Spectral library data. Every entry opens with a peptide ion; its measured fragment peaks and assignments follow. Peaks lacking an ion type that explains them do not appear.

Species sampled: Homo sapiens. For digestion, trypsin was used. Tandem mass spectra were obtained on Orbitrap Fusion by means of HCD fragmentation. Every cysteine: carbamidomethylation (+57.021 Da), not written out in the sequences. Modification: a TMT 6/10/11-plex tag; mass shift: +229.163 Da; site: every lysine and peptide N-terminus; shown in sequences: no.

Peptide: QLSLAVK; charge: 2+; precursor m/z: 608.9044
```text
m=230.170 i=100 (intact tag)
m=358.228 i=56 (b1)
m=376.275 i=54 (y1)
m=742.465 i=29 (b5)
m=746.497 i=29 (y5)
m=558.343 i=27 (b3)
m=859.582 i=27 (y6)
m=546.381 i=24 (y3)
m=330.231 i=23 (y4++)
m=475.343 i=21 (y2)
m=471.311 i=19 (b2)
m=841.534 i=18 (b6)
m=671.427 i=17 (b4)
m=659.466 i=12 (y4)
m=600.396 i=11 (prec-NH3++)
m=653.416 i=6 (b4-H2O)
m=443.319 i=6 (a2)
m=599.894 i=4 (prec-H2O++)
```
Assignment confidence: 99%

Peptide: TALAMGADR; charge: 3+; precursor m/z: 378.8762
```text
m=402.254 i=100 (b2)
m=515.337 i=94 (b3)
m=418.204 i=86 (y4)
m=175.118 i=52 (y1)
m=586.375 i=38 (b4)
m=230.169 i=34 (intact tag)
m=549.244 i=28 (y5)
m=331.217 i=28 (b1)
m=374.259 i=17 (a2)
m=487.345 i=16 (a3)
m=158.091 i=16 (y1-NH3)
m=273.119 i=14 (y2-NH3)
m=620.282 i=11 (y6)
m=361.183 i=10 (y3)
m=401.177 i=9 (y4-NH3)
m=290.146 i=8 (y2)
m=189.069 i=6 (internal MG)
m=558.379 i=6 (a4)
m=344.156 i=6 (y3-NH3)
m=303.222 i=5 (a1)
m=384.242 i=4 (b2-H2O)
m=244.092 i=3 (internal GAD)
m=260.105 i=3 (internal AMG)
```
Assignment confidence: 99%

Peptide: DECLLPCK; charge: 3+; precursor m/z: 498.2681
```text
m=633.359 i=100 (y3)
m=536.305 i=57 (y2)
m=376.275 i=53 (y1)
m=747.352 i=49 (b4)
m=230.170 i=38 (intact tag)
m=719.358 i=36 (a4)
m=606.273 i=35 (a3)
m=317.182 i=31 (y3++)
m=474.238 i=30 (b2)
m=133.043 i=12 (imm(C(cam)))
m=345.196 i=11 (b1)
m=446.243 i=6 (a2)
m=230.095 i=6 (internal PC-CO)
m=860.434 i=4 (b5)
m=258.089 i=4 (internal PC)
m=832.444 i=3 (a5)
m=615.349 i=1 (y3-H2O)
```
Assignment confidence: 99%

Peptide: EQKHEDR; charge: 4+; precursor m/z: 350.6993
```text
m=230.169 i=100 (intact tag)
m=175.118 i=43 (y1)
m=459.275 i=18 (a2)
m=419.186 i=14 (y3)
m=359.211 i=11 (b1)
m=158.092 i=10 (y1-NH3)
m=422.768 i=9 (b3++)
m=290.145 i=7 (y2)
m=278.627 i=7 (y4++)
m=556.245 i=6 (y4)
m=401.178 i=5 (y3-H2O)
m=331.216 i=5 (a1)
m=487.274 i=3 (b2)
```
Assignment confidence: 90%